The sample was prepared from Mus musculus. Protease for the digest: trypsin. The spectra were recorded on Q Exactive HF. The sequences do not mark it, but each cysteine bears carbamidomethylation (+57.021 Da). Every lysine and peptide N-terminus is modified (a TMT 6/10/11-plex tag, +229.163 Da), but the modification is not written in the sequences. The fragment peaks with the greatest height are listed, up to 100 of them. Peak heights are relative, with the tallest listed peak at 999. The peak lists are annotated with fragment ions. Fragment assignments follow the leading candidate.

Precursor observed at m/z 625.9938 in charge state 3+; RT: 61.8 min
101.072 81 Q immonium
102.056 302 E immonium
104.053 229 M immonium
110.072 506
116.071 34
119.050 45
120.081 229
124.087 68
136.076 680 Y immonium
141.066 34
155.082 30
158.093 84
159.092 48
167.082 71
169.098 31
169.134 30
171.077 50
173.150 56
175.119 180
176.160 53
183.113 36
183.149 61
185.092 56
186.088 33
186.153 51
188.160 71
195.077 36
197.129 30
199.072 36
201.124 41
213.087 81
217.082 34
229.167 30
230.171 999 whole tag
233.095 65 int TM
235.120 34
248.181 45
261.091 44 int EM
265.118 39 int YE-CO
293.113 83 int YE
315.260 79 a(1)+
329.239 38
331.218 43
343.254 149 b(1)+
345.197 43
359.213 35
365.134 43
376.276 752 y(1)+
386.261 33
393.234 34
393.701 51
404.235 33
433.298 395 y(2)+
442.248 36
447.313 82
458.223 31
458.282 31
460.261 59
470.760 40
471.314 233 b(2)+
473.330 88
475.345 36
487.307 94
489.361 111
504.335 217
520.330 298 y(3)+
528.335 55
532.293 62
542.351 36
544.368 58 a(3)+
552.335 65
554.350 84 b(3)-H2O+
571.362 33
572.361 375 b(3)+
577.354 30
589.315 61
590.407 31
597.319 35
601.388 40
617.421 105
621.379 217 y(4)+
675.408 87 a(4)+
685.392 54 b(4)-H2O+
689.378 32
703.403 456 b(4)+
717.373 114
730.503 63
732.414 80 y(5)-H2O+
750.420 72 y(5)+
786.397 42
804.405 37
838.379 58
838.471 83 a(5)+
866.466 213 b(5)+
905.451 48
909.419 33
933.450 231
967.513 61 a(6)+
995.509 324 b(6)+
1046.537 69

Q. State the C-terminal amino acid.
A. Lysine, K.

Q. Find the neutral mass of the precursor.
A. From (m/z − 1.00728) × 3 we get 1874.960 Da.

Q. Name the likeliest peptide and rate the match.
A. {"LQTMYEMETSGK": "99%"}

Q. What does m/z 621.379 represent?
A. The peak at m/z 621.379 belongs to y(4)+, i.e. the last 4 residues (TSGK), charge 1+.

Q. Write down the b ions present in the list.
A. b1, b2, b3, b4, b5 and b6.

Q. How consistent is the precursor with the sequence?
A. The calculated m/z comes out at 625.9914, for an error of +3.8 ppm.

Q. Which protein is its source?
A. Mitochondrial ornithine transporter 1 (Slc25a15, Q9WVD5), residues 134 to 145.